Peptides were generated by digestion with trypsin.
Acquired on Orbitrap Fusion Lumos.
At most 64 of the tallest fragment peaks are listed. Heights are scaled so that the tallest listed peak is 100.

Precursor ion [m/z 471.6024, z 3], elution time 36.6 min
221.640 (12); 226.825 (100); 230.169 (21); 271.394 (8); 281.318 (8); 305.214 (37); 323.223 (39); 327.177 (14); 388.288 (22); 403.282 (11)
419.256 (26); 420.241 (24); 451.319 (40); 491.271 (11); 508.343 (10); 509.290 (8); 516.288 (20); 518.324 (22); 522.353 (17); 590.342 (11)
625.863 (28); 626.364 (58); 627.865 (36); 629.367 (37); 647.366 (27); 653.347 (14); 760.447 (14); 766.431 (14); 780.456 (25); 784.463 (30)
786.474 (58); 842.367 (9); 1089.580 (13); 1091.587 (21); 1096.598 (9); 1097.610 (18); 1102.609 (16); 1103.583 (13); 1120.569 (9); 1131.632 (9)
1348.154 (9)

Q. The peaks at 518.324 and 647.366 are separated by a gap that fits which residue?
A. The gap amounts to 129.042; the matching residue is glutamate (E) at residue mass 129.043.

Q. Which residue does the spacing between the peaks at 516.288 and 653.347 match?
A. It works out to 137.059, which fits histidine (H) (residue mass 137.059).

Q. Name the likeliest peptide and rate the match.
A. (+304.21)-NVELHNVQR
Estimated confidence: firm, 98%
Close rivals: n/a

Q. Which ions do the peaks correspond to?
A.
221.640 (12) ?; 226.825 (100) ?; 230.169 (21) ?; 271.394 (8) ?; 281.318 (8) ?; 305.214 (37) tag ion; 323.223 (39) ?; 327.177 (14) y5++; 388.288 (22) ?; 403.282 (11) ?
419.256 (26) b1; 420.241 (24) ?; 451.319 (40) ?; 491.271 (11) ?; 508.343 (10) ?; 509.290 (8) ?; 516.288 (20) y4; 518.324 (22) b2; 522.353 (17) ?; 590.342 (11) ?
625.863 (28) ?; 626.364 (58) ?; 627.865 (36) ?; 629.367 (37) ?; 647.366 (27) b3; 653.347 (14) y5; 760.447 (14) b4; 766.431 (14) y6; 780.456 (25) ?; 784.463 (30) ?
786.474 (58) ?; 842.367 (9) ?; 1089.580 (13) ?; 1091.587 (21) ?; 1096.598 (9) ?; 1097.610 (18) ?; 1102.609 (16) ?; 1103.583 (13) ?; 1120.569 (9) ?; 1131.632 (9) ?
1348.154 (9) ?

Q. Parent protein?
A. Putative nuclease (Bd1431, Q6MN32), residues 108 to 116.

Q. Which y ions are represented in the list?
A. y4, y5 and y6.

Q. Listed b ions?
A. b1, b2, b3 and b4.

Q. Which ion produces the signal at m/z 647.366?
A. m/z 647.366 is due to b3, that is, the first 3 residues (NVE), charge 1+.